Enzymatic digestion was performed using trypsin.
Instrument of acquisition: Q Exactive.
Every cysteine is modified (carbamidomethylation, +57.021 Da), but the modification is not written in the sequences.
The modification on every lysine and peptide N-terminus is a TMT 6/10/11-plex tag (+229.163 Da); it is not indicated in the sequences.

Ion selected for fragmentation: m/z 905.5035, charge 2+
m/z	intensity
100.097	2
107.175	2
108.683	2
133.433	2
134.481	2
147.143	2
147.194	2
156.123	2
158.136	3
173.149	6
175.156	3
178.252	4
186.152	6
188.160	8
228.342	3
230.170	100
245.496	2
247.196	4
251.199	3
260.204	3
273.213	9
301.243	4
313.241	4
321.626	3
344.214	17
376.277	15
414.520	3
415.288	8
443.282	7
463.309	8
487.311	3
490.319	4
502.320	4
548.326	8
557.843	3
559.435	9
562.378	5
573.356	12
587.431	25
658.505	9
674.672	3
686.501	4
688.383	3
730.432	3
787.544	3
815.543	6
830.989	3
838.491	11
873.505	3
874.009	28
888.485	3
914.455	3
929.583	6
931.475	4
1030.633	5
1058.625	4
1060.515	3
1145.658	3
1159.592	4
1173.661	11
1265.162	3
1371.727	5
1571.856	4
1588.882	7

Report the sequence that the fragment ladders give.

The precursor's neutral mass is 1808.992 Da, given m/z 905.5035 and charge 2+.

Reading from the N-terminal end, the b series starts at a proton (1.007):
b1 587.431: +586.424 = K(+229.16) with the terminal +229.16
b2 686.501: +99.070 = V
b3 815.543: +129.042 = E
b4 929.583: +114.040 = N
b5 1058.625: +129.042 = E
b6 1173.661: +115.036 = D
End of the b ladder to MH+ - H2O: 618.33 = a stretch of undetermined residues

Sequence with mass gaps: KVENED<618.33>.

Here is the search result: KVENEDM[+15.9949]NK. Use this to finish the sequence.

M[+15.9949]NK[+229.1629] accounts for the 618.33 gap (calc. 618.336).
Total: 1808.991 Da calculated, 1808.992 Da from the precursor.

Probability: 0.99
Fragment assignments: {"cleaved tag": 230.170, "y1": 376.277, "y2": 490.319, "a1": 559.435, "y3-CH4SO": 573.356, "b1": 587.431, "a2": 658.505, "b2": 686.501, "y4-CH4SO": 688.383, "a3": 787.544, "b3": 815.543, "parent-CH4SO²⁺": 873.505, "b4": 929.583, "y6-CH4SO": 931.475, "a5": 1030.633, "b5": 1058.625, "y7-CH4SO": 1060.515, "a6": 1145.658, "y8-CH4SO": 1159.592, "b6": 1173.661}